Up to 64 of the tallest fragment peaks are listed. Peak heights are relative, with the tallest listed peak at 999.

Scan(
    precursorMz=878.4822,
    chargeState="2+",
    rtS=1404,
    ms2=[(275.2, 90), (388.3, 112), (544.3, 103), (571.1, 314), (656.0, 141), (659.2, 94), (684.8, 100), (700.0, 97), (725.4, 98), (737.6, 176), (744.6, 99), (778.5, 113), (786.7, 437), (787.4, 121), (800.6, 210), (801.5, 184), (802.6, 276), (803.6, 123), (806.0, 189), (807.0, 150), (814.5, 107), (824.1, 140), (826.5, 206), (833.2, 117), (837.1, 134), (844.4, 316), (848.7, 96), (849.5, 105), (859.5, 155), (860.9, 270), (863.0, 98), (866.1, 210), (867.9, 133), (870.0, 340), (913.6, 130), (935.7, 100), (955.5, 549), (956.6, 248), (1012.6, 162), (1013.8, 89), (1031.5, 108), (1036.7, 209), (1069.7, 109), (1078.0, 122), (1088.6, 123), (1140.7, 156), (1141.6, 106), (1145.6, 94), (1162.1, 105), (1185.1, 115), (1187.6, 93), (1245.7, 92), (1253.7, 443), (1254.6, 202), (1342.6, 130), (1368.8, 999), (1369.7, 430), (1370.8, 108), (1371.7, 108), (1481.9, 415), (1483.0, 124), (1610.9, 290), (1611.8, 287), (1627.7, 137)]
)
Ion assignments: y2 at 275.2; y3 at 388.3; y7 at 744.6; y8 at 801.5; y10 at 1031.5; y11 at 1187.6; y15(2+) at 786.7; b7 at 725.4; b8 at 826.5; b9 at 955.5; b10 at 1012.6; b11 at 1069.7; b12 at 1140.7; b12(2+) at 571.1; b13 at 1253.7; b14 at 1368.8; b15 at 1481.9; b9 M+1 at 956.6; b12 M+1 at 1141.6; b13 M+1 at 1254.6; b14 M+1 at 1369.7; b15 M+1 at 1483.0
Best candidate: AIVVGERTEGGALDLQK, 99%
PTMs: none
Elemental formula: C75H130N22O26
Monoisotopic mass: 1754.9527 Da
Intensity explained: 47%
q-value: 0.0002
Measured neutral mass: 1754.950 Da

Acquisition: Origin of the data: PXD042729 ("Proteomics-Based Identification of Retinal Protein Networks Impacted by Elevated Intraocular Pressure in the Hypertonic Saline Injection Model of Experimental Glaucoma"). This sample is of Rattus norvegicus origin. The proteins were cleaved with trypsin. Instrument | LTQ Orbitrap Velos. Expect fragment mass errors of up to 0.5 m/z.